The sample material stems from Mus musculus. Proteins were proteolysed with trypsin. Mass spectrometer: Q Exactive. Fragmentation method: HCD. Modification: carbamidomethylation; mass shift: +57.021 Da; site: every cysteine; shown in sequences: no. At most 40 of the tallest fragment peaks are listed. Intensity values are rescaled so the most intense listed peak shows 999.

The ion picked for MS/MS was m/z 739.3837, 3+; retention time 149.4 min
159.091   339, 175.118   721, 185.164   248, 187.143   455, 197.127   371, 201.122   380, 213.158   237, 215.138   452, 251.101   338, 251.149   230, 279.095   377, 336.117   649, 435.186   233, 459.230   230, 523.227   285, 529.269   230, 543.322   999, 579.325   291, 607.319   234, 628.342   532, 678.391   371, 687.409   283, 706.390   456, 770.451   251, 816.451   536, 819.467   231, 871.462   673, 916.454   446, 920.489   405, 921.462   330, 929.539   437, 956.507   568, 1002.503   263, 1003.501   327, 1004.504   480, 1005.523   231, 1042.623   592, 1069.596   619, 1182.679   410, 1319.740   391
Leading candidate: HLEVQVLADQYGNAVSLFGR
Confidence in the match: high
PTMs: none | Formula: C99H154N28O30 | Calculated monoisotopic mass: 2215.1386 Da | Share of listed intensity explained: 20% | Cleavages seen: 9 of 19 | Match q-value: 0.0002 | Measured neutral mass: 2215.129 Da
Peak assignments: y1 (175.12), y5 (579.33), y6 (678.39), y9 (920.49), b2 (251.15), b5 (607.32), b6 (706.39), b7 (819.47), b9 (1005.52)
Likely interfering peptide: DYGVLLESAGIALR (2+), giving b2 (279.10), b3 (336.12), b4 (435.19), y7 (687.41), y8 (816.45), y9 (929.54), y10 (1042.62)